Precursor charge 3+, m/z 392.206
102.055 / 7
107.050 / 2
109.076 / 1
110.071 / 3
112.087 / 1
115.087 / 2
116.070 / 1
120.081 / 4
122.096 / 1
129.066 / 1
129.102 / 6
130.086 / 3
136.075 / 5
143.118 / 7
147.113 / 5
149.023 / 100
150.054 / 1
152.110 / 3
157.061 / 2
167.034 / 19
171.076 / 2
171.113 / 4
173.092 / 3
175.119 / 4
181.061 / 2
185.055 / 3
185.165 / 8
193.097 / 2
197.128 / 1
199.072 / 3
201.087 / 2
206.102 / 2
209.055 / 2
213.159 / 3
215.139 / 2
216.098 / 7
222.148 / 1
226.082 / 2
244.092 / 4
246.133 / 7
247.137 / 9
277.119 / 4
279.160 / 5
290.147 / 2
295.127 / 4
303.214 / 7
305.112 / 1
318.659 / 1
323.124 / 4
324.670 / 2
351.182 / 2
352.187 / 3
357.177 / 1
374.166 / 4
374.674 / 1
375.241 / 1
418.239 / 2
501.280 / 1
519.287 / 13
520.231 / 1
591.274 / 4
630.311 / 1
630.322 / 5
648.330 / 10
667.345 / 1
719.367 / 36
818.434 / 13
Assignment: NEIVAETDRK [very strong, 99%]
Modified residues: none
Chemical formula: C48H83N15O19
Matched intensity: 34%
Measured neutral mass: 1173.596 Da
Residues the ladder does not order: N1-E2
Peak identities: 102.055 imm. E | 112.087 imm. R-NH3 | 129.102 y_1-H2O | 130.086 y_1-NH3 | 147.113 y_1 | 152.110 y_2++ | 216.098 a_2 | 226.082 b_2-H2O | 244.092 b_2 | 303.214 y_2 | 324.670 y_5++ | 351.182 y_6-H2O++ | 357.177 b_3 | 418.239 y_3 | 501.280 y_4-H2O | 519.287 y_4 | 630.322 y_5-H2O | 648.330 y_5 | 719.367 y_6 | 818.434 y_7

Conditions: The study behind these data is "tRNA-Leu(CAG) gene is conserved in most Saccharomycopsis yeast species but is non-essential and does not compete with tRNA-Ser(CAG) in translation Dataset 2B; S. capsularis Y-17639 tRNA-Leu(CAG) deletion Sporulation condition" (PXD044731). The sample is from Saccharomycopsis capsularis. Sample details: strain: NRRL Y-17639; genotype: tRNA-Leu(CAG) deletion; material: cells; treatment: sporulation condition; medium: YM agar; time: 24 days at 25 °C. The protease used was trypsin. Recorded on Q Exactive. These are deconvoluted peaks, so an ion of higher charge, the precursor included, can appear at its 1+ m/z.